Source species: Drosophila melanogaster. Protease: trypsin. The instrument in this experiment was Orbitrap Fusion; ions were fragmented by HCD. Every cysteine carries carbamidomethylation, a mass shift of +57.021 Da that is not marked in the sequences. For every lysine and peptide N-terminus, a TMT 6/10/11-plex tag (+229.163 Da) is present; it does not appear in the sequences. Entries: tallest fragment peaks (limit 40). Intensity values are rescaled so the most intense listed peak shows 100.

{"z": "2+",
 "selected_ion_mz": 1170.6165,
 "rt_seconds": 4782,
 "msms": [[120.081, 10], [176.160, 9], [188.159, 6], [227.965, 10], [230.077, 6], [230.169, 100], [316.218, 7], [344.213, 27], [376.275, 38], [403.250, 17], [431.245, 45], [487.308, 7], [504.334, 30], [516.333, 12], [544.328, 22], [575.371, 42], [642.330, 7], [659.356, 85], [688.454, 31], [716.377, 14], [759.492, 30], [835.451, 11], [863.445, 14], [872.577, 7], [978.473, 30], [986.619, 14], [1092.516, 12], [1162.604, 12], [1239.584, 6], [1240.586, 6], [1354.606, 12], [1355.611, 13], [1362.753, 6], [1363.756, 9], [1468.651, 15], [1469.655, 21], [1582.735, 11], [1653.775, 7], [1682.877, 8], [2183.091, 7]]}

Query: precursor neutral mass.
Subtract 1.00728 from the m/z and multiply the result by 2: 2339.218 Da.

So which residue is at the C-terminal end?
Lysine, written K.

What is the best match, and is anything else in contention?
- NSIDGFDNFDNIALAQK	0.99

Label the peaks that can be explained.
120.081 [immonium F] | 230.077 [int. DN] | 230.169 [intact tag] | 316.218 [a1] | 344.213 [b1] | 376.275 [y1] | 403.250 [a2] | 431.245 [b2] | 487.308 [y2-NH3] | 504.334 [y2] | 516.333 [a3] | 544.328 [b3] | 575.371 [y3] | 642.330 [b4-NH3] | 659.356 [b4] | 688.454 [y4] | 716.377 [b5] | 759.492 [y5] | 835.451 [a6] | 863.445 [b6] | 872.577 [y6] | 978.473 [b7] | 986.619 [y7] | 1092.516 [b8] | 1239.584 [b9] | 1240.586 [b9 isotope] | 1354.606 [b10] | 1355.611 [b10 isotope] | 1362.753 [y10] | 1363.756 [y10 isotope] | 1468.651 [b11] | 1469.655 [b11 isotope]

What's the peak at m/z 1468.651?
That peak, m/z 1468.651, is b11: the first 11 residues (NSIDGFDNFDN), charge 1+.

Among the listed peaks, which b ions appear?
b1, b2, b3, b4, b5, b6, b7, b8, b9, b10 and b11.